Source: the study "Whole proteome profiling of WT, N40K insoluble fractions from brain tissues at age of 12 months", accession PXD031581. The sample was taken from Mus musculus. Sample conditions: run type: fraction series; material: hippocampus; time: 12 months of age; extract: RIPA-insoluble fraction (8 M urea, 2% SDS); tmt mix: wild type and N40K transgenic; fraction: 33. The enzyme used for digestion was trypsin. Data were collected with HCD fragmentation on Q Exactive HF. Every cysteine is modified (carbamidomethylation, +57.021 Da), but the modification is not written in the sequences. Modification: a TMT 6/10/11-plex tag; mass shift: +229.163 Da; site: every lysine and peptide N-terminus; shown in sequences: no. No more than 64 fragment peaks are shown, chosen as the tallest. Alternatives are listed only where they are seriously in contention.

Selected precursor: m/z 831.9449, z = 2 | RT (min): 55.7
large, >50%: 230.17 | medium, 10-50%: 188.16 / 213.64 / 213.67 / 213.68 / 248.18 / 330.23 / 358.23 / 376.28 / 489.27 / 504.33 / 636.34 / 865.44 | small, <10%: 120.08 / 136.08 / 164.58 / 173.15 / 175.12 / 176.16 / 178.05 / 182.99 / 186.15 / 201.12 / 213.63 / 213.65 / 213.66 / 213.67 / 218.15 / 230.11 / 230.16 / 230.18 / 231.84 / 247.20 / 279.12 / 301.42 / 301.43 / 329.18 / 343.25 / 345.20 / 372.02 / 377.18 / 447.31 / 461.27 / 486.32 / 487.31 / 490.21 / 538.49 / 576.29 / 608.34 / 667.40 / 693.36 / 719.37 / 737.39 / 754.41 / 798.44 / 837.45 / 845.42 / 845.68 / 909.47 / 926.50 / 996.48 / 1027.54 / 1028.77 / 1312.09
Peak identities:
376.28,y1
504.33,y2
667.40,y3
798.44,y4
926.50,y5
1027.54,y6
358.23,b1
489.27,b2
636.34,b3
737.39,b4
865.44,b5
996.48,b6
486.32,y2-H2O
487.31,y2-NH3
909.47,y5-NH3
719.37,b4-H2O
330.23,a1
461.27,a2
608.34,a3
837.45,a5
230.11,internal TQ
279.12,internal MF
377.18,internal FTQ
120.08,immonium F
136.08,immonium Y
230.17,cleaved tag
ID: QMFTQMYQK
Confidence in the match: 99%
Elemental formula: C69[13C]8H121N15[15N]2O19S2; Calculated monoisotopic mass: 1661.8675 Da; Intensity explained: 66%; Residues whose order the peaks leave open: none